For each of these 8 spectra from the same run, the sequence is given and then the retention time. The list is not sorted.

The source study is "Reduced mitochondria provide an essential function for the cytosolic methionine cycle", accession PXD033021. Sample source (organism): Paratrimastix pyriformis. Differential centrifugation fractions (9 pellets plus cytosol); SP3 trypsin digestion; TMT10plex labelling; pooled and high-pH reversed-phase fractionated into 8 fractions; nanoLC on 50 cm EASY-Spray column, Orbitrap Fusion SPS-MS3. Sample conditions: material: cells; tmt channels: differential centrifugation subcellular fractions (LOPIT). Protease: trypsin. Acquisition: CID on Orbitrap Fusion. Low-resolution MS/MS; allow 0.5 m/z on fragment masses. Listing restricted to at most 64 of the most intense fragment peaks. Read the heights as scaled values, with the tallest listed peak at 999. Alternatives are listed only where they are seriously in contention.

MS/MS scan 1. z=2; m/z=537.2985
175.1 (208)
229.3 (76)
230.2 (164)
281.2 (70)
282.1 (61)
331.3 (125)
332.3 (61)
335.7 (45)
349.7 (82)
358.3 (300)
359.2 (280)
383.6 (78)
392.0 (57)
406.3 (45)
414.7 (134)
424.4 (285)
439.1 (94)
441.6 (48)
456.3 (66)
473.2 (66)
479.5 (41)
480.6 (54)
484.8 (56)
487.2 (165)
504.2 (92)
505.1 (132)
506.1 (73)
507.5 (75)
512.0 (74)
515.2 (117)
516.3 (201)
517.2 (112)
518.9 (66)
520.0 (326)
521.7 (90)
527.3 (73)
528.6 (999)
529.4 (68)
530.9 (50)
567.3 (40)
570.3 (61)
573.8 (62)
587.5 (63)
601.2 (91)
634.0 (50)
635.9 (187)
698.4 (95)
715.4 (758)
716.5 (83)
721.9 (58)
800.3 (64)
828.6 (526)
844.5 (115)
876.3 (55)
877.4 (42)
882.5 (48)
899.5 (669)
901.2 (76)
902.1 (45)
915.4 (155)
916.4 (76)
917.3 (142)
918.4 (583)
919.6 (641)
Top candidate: (tmt)-EQNNLAR
Conf.: 99%
Fragment annotation: [(528.6, "parent-H2O++"), (715.4, "y(6)"), (899.5, "b(6)"), (828.6, "b(5)"), (358.3, "y(6)++"), (359.2, "b(1) or y(3)"), (175.1, "y(1)"), (487.2, "b(2)"), (331.3, "a(1)"), (698.4, "b(4)-NH3 or y(6)-NH3"), (601.2, "b(3)"), (716.5, "y(6) isotope"), (473.2, "y(4)"), (456.3, "y(4)-NH3"), (587.5, "y(5)"), (570.3, "y(5)-NH3"), (882.5, "b(6)-NH3")]
RT (min): 33.9

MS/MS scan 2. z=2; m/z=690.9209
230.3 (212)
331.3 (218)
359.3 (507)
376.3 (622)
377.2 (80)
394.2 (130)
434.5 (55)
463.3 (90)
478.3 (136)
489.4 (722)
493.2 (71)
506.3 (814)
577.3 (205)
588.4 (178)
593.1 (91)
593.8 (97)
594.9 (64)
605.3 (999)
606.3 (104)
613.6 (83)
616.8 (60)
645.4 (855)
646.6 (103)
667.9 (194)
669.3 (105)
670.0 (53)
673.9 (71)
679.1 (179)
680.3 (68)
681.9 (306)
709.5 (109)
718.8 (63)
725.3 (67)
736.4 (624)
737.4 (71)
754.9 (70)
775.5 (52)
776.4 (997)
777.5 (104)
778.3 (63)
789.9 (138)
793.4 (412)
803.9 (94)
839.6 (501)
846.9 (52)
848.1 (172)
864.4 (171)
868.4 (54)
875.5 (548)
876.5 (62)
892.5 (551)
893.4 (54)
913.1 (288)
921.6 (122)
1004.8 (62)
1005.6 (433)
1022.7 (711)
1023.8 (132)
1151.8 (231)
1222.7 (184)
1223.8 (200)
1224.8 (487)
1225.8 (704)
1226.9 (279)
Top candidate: (tmt)-EFVMGVLK(tmt)
Conf.: 99%
Fragment annotation: [(605.3, "b(3)"), (776.4, "y(5)"), (645.4, "y(4)"), (506.3, "b(2)"), (489.4, "y(2)"), (1022.7, "y(7)"), (736.4, "b(4)"), (376.3, "y(1)"), (892.5, "b(6)"), (875.5, "y(6)"), (359.3, "b(1)"), (1005.6, "b(7)"), (793.4, "b(5)"), (681.9, "parent-H2O++"), (331.3, "a(1)"), (577.3, "a(3)"), (588.4, "y(3)"), (478.3, "a(2)"), (1023.8, "y(7) isotope"), (777.5, "y(5) isotope"), (606.3, "b(3) isotope"), (377.2, "y(1) isotope"), (737.4, "b(4) isotope"), (876.5, "y(6) isotope"), (893.4, "b(6) isotope"), (775.5, "b(5)-H2O")]
RT (min): 118.0

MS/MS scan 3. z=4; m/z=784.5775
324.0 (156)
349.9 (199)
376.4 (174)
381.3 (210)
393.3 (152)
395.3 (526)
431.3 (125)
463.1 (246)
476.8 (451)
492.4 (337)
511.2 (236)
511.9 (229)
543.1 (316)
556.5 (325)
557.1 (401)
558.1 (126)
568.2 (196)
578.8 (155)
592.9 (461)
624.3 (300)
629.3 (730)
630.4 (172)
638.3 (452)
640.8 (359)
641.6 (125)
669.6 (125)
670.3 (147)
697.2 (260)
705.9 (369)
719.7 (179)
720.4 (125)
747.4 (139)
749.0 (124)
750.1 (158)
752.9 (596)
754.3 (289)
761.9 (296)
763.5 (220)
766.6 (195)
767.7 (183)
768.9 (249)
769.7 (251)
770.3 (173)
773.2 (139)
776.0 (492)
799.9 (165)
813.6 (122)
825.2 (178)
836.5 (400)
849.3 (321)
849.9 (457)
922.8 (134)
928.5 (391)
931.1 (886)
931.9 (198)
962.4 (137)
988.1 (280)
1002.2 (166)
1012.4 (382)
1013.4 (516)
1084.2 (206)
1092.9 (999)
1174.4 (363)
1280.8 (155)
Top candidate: (tmt)-YVHC(cam)YC(cam)YYC(cam)GAEFGNHQEMFDR
Conf.: 99%
Fragment annotation: [(1092.9, "y(17)++"), (931.1, "y(15)++"), (629.3, "b(3)"), (395.3, "b(4)++"), (638.3, "b(7)++"), (476.8, "b(5)++"), (836.5, "y(19)+++"), (928.5, "b(12)++"), (1012.4, "y(16)++"), (1174.4, "y(18)++"), (640.8, "y(10)++"), (492.4, "b(2)"), (849.3, "y(14)++"), (697.2, "y(5)"), (769.7, "y(13)++"), (568.2, "y(4)"), (825.2, "y(6)"), (630.4, "b(3) isotope"), (1002.2, "b(13)++"), (799.9, "b(9)++"), (393.3, "b(1)"), (962.4, "y(7)")]
RT (min): 90.7

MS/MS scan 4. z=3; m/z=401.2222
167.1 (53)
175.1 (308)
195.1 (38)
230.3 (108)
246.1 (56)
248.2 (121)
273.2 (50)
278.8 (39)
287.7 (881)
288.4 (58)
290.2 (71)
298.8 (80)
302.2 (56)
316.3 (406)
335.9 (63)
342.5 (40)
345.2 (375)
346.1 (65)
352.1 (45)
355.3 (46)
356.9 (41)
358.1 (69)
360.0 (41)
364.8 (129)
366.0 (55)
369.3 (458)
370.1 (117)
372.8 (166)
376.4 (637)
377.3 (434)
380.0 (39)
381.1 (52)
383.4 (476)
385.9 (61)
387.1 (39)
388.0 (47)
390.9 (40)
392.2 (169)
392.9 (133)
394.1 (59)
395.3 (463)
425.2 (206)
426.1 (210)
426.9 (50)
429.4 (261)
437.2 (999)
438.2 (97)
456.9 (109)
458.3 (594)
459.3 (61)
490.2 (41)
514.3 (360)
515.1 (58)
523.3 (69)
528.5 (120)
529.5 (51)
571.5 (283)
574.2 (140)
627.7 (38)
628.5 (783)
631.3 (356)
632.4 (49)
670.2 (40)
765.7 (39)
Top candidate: (tmt)-DLLGHFDR
Conf.: 99%
Fragment annotation: [(437.2, "y(3)"), (287.7, "y(4)++"), (628.5, "b(4)"), (458.3, "b(2)"), (383.4, "b(5)++"), (395.3, "parent-H2O+++"), (316.3, "y(5)++"), (345.2, "b(1)"), (514.3, "b(7)++"), (631.3, "y(5)"), (175.1, "y(1)"), (571.5, "b(3)"), (429.4, "y(7)++"), (372.8, "y(6)++"), (574.2, "y(4)"), (456.9, "b(6)++"), (438.2, "y(3) isotope"), (290.2, "y(2)"), (459.3, "b(2) isotope"), (632.4, "y(5) isotope")]
RT (min): 85.5

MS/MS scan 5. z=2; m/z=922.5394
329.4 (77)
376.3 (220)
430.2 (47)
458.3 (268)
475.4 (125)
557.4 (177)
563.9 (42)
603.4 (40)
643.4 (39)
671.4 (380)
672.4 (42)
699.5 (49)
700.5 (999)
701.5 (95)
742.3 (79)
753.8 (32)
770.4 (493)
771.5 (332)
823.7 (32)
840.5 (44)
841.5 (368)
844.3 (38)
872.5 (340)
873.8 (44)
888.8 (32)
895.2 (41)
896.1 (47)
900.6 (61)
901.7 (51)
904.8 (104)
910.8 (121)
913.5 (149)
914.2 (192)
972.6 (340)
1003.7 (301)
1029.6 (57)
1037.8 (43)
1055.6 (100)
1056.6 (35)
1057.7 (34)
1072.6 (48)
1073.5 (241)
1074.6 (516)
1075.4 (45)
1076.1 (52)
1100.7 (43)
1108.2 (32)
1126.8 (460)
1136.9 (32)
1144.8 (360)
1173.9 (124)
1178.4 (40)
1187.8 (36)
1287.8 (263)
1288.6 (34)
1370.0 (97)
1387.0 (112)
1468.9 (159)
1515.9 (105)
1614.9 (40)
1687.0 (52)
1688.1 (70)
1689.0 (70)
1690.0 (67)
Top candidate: (tmt)-VEVNVAMTAPQVK(tmt)
Conf.: 99%
Fragment annotation: [(700.5, "y(4)"), (1074.6, "y(8)"), (770.4, "b(5)"), (671.4, "b(4)"), (841.5, "b(6)"), (1144.8, "b(9)"), (972.6, "b(7)"), (872.5, "y(6)"), (1003.7, "y(7)"), (458.3, "b(2)"), (1287.8, "y(10)"), (1073.5, "b(8)"), (376.3, "y(1)"), (557.4, "b(3)"), (1468.9, "b(12)"), (913.5, "parent-H2O++"), (475.4, "y(2)"), (1173.9, "y(9)"), (1387.0, "y(11)"), (1515.9, "y(12)"), (1055.6, "b(8)-H2O"), (701.5, "y(4) isotope"), (329.4, "b(1)"), (430.2, "a(2)"), (672.4, "b(4) isotope"), (603.4, "y(3)"), (643.4, "a(4)"), (1288.6, "y(10) isotope"), (823.7, "b(6)-H2O")]
RT (min): 106.0

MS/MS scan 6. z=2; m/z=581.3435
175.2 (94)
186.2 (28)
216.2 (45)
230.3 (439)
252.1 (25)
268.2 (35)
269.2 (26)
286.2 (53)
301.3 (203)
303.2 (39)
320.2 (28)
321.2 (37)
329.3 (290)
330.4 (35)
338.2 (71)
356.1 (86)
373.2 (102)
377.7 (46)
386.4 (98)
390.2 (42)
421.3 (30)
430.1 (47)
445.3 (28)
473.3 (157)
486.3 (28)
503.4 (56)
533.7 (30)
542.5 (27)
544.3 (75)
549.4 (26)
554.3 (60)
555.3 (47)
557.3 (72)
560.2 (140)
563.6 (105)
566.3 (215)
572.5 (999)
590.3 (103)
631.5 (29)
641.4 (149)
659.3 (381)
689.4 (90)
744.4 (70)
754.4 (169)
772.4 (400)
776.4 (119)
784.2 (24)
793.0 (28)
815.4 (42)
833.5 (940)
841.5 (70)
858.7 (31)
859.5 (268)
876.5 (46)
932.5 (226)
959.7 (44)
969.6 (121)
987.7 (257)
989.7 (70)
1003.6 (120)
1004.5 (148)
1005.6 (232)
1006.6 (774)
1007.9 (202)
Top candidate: (tmt)-VGSVSLSQR
Conf.: 99%
Fragment annotation: [(833.5, "y(8)"), (772.4, "b(6)"), (659.3, "b(5)"), (329.3, "b(1)"), (859.5, "b(7)"), (987.7, "b(8)"), (301.3, "a(1)"), (754.4, "b(6)-H2O"), (473.3, "b(3)"), (641.4, "b(5)-H2O"), (969.6, "b(8)-H2O"), (776.4, "y(7)"), (590.3, "y(5)"), (373.2, "y(3)-NH3"), (386.4, "b(2)"), (175.2, "y(1)"), (689.4, "y(6)"), (841.5, "b(7)-H2O"), (554.3, "b(4)-H2O"), (503.4, "y(4)"), (286.2, "y(2)-NH3"), (815.4, "y(8)-H2O"), (390.2, "y(3)"), (303.2, "y(2)"), (631.5, "a(5)"), (445.3, "a(3)"), (486.3, "y(4)-NH3"), (252.1, "y(4)++")]
RT (min): 63.0

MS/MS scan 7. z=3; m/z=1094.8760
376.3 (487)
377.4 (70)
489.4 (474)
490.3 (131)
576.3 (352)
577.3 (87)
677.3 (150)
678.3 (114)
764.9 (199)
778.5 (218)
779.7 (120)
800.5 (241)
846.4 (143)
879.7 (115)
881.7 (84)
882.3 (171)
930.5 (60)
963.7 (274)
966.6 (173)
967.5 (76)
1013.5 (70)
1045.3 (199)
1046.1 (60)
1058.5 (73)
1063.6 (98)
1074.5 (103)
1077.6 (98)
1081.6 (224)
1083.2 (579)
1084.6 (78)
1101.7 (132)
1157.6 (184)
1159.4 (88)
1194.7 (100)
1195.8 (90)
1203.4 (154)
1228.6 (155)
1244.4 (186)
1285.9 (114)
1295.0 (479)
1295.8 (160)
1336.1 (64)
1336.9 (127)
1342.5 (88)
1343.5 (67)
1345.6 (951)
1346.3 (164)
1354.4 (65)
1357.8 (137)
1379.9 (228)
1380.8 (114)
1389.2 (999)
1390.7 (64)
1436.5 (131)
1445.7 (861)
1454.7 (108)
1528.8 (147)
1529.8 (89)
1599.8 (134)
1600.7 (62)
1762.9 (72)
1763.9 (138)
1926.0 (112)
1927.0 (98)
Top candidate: (tmt)-LSGEDDPDVAGGWAYYYIDSTTTSLK(tmt)
Conf.: 99%
Fragment annotation: [(376.3, "y(1)"), (489.4, "y(2)"), (576.3, "y(3)"), (963.7, "b(16)++"), (800.5, "b(14)++"), (1081.6, "y(8)"), (778.5, "y(5)"), (764.9, "b(13)++"), (1045.3, "b(17)++"), (1157.6, "b(9)"), (966.6, "y(7)"), (882.3, "b(15)++"), (1228.6, "b(10)"), (1528.8, "b(13)"), (846.4, "b(6)"), (1357.8, "y(10)"), (1599.8, "b(14)"), (1101.7, "b(18)++"), (490.3, "y(2) isotope"), (779.7, "y(5) isotope"), (1926.0, "b(16)"), (1194.7, "y(9)"), (1063.6, "y(17)++ or y(8)-H2O"), (1927.0, "b(16) isotope"), (1195.8, "y(9) isotope"), (1529.8, "b(13) isotope"), (1159.4, "b(19)++"), (1342.5, "b(12)"), (577.3, "y(3) isotope"), (967.5, "y(7) isotope"), (1058.5, "b(8)"), (1762.9, "b(15)"), (377.4, "y(1) isotope"), (1343.5, "b(12) isotope"), (1354.4, "b(23)++"), (1600.7, "b(14) isotope")]
RT (min): 157.1

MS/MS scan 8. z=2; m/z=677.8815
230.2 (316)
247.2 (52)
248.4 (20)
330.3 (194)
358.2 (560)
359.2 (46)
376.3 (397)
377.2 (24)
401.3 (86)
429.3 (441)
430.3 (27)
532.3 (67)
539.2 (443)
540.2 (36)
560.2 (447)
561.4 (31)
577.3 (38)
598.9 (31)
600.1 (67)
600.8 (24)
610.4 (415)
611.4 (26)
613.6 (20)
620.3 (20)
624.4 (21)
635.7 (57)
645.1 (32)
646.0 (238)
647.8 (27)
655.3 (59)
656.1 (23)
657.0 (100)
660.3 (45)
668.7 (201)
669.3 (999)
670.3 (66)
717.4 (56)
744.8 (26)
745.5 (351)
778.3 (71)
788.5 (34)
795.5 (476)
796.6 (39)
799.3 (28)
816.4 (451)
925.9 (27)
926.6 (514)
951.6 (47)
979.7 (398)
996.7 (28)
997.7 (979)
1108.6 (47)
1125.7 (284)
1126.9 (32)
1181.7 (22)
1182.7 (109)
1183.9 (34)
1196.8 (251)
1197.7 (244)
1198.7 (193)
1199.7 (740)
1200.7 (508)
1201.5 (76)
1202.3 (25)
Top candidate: (tmt)-QAMNAAYK(tmt)
Conf.: 99%
Fragment annotation: [(669.3, "parent-H2O++"), (997.7, "y(7)"), (358.2, "b(1)"), (926.6, "y(6)"), (795.5, "y(5)"), (816.4, "b(6)"), (560.2, "b(3)"), (539.2, "y(2)"), (429.3, "b(2)"), (610.4, "y(3)"), (376.3, "y(1)"), (745.5, "b(5)"), (330.3, "a(1)"), (401.3, "a(2)"), (532.3, "a(3)"), (796.6, "y(5) isotope"), (540.2, "y(2) isotope"), (430.3, "b(2) isotope"), (611.4, "y(3) isotope"), (377.2, "y(1) isotope")]
RT (min): 59.7